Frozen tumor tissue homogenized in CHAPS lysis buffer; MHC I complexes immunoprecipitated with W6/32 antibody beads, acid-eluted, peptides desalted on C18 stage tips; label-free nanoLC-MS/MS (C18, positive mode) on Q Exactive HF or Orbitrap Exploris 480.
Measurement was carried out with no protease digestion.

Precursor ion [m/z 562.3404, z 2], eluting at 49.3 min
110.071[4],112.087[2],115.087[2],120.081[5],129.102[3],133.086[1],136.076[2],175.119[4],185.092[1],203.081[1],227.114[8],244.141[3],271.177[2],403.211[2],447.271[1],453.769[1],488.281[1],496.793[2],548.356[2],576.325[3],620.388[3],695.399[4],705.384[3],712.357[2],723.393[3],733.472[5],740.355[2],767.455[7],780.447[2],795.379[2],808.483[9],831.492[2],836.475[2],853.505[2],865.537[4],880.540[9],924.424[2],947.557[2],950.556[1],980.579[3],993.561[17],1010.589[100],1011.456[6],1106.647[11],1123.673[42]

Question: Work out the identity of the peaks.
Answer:
ion	m/z
y4	548.356
y6	733.472
y7	880.540
b2	244.141
b5	576.325
b6	723.393
b7	836.475
b8 2+	496.793
y2-NH3	271.177
b2-NH3	227.114
b6-H2O	705.384
b8-NH3 2+	488.281
a6	695.399
a7	808.483
prec	1123.673
immonium R-NH3	112.087
immonium F	120.081

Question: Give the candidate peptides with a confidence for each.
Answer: SRFGKFIRI (almost certain)

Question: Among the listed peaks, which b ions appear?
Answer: b2, b5, b6, b7 and b8.

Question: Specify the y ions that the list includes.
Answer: y4, y6 and y7.

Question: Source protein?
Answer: Myosin-2 (MYH2, Q9UKX2), residues 245 to 253; the same sequence is also encoded elsewhere (other genes: 12).